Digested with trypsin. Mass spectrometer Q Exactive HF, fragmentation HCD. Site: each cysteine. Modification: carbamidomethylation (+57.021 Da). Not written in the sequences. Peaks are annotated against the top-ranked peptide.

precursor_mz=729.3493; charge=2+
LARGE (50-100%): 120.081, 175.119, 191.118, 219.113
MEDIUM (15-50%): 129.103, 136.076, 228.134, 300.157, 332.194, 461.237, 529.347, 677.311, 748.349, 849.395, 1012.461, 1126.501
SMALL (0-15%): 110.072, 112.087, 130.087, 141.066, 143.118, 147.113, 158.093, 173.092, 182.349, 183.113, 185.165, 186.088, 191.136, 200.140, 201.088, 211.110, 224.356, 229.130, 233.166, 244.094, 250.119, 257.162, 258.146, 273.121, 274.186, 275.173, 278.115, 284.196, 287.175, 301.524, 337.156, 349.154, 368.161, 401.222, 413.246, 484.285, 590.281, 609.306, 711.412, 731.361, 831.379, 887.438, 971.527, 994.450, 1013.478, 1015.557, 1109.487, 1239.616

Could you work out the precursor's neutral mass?
In daltons, 1456.684, from (m/z − 1.00728) × 2.

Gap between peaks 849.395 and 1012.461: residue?
A gap of 163.066 fits tyrosine (Y), residue mass 163.063.

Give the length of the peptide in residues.
13 residues long.

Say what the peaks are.
y1 +K = 147.113, y2 +Q = 275.173, y4 +EG = 461.237, y5 +E = 590.281, y6 +S = 677.311, y7 +A = 748.349, y8 +T = 849.395, y9 +Y = 1012.461, b2 +AF = 219.113, b3 +L = 332.194, b5 +NY = 609.306, b10 = 1126.501, y1-H2O = 129.103, y1-NH3 = 130.087, y2-H2O = 257.162, y2-NH3 = 258.146, y8-H2O = 831.379, y9-H2O = 994.450, b10-NH3 = 1109.487, a2 = 191.118, internal-GQ-CO = 158.093, internal-TA = 173.092, internal-GQ = 186.088, internal-LN-CO = 200.140, internal-LN = 228.134, internal-NY-CO = 250.119, internal-NY = 278.115, imm. F = 120.081, imm. Y = 136.076

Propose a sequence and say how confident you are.
AFLNYTASEEGQK
How sure: 0.99
Next best: nothing close

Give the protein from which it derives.
Phosphate-binding protein (pstS, A0ABY6I9Z3), residues 340 to 352.

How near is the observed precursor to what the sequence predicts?
By calculation the m/z is 729.3490, which means an error of +0.4 ppm.